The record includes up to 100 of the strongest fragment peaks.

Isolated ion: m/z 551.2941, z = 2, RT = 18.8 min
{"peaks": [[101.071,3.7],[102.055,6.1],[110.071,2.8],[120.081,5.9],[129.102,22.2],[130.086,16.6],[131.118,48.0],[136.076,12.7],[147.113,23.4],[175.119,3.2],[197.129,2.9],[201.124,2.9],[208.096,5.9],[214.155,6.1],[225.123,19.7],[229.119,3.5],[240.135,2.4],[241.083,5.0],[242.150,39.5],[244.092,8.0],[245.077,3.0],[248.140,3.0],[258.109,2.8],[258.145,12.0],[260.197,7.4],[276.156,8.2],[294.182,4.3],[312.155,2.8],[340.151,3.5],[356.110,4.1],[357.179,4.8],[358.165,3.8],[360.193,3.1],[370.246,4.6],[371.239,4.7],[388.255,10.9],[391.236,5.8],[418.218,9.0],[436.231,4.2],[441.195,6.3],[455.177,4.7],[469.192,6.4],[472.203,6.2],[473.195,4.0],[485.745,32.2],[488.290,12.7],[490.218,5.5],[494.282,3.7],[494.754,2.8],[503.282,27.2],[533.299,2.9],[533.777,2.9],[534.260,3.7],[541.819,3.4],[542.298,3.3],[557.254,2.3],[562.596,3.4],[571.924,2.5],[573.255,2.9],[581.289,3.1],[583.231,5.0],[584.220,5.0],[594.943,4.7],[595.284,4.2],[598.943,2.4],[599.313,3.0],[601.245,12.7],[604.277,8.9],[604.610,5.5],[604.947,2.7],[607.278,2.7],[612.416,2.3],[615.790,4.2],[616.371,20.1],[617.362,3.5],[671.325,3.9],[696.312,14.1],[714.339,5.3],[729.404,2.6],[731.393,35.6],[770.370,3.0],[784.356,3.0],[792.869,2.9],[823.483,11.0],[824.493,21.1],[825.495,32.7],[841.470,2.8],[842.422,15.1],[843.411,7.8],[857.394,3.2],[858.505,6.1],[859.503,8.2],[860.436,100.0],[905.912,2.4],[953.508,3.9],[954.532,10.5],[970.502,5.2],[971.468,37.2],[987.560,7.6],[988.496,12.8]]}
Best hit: LQEDIDQIK (very strong, 99%)
Chemical formula: C47H80N12O18
Precursor error: +2.1 ppm
Intensity explained: 53%
Bonds covered: 8 of 8
From protein: Uncharacterized protein (Amuc_1230, B2URH0)
Protein positions: 144-152
Protein's organism: Akkermansia muciniphila
Neutral mass: 1100.574 Da
Order taken from the database: none
Fragment annotation:
860.436,y7
242.150,b2
971.468,y8-NH3
731.393,y6
485.745,y8-H2O 2+
503.282,y4
147.113,y1
129.102,y1-H2O
616.371,y5
225.123,b2-NH3
130.086,y1-NH3
842.422,y7-H2O
988.496,y8
388.255,y3
244.092,int. DQ
843.411,y7-NH3
260.197,y2
469.192,b4-NH3
472.203,int. DIDQ
214.155,a2
102.055,E immonium
357.179,int. IDQ
370.246,y3-H2O
101.071,Q immonium
229.119,int. DI
581.289,b5-H2O
245.077,int. ED
201.124,int. DI-CO
258.109,int. QE
494.754,y8 2+
Further peaks fit a co-eluting peptide: RFNYDMERTKENEPPFK, charge 4, m/z 551.02; its peaks: y2 294.182, y3 391.236, b3 418.218, y4 488.290, b5 696.312

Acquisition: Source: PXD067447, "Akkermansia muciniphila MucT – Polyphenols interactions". The sample material stems from Akkermansia muciniphila ATCC BAA-835. Proteolytic enzyme: trypsin. Fragmentation was carried out by HCD, with Orbitrap Exploris 480 as the instrument.